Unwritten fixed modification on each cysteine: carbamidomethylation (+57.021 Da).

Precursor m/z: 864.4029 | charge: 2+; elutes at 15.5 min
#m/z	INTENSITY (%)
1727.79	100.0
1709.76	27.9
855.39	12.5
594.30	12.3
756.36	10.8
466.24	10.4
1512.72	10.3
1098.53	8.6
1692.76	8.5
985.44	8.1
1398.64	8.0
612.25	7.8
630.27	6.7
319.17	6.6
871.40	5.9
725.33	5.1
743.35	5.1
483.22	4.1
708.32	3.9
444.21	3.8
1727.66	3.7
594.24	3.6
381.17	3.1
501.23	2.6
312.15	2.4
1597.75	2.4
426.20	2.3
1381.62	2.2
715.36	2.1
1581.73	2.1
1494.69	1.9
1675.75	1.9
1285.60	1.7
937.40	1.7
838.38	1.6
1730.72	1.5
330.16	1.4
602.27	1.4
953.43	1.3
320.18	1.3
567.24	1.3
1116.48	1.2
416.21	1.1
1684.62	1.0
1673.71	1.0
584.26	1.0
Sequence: ESLNGELNNYQFSGR
Estimated confidence: 99%
Lower-ranked matches: none in contention
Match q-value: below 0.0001; Order not fixed by the main ion series: E1-S2, N9-Y10, S13-R15
Fragment matches:
b3-H2O: 312.15
y3: 319.17
b3: 330.16
a4: 416.21
b4-H2O: 426.20
b4: 444.21
y4: 466.24
b5-H2O: 483.22
b5: 501.23
y5: 594.30
a6: 602.27
b6: 630.27
b7: 743.35
y13++: 756.36
parent-H2O++: 855.39
y7: 871.40
b9-H2O: 953.43
y8: 985.44
y9: 1098.53
y12: 1398.64
y13-NH3: 1494.69
y14-NH3: 1581.73
parent: 1727.79

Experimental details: The sample was obtained from Akkermansia muciniphila ATCC BAA-835. Sample details: strain: ATCC BAA-835; treatment: monoculture; medium: BHI base medium; material: cell pellet; time: 24 h. Protein digestion was performed with trypsin. Data were collected on timsTOF Pro.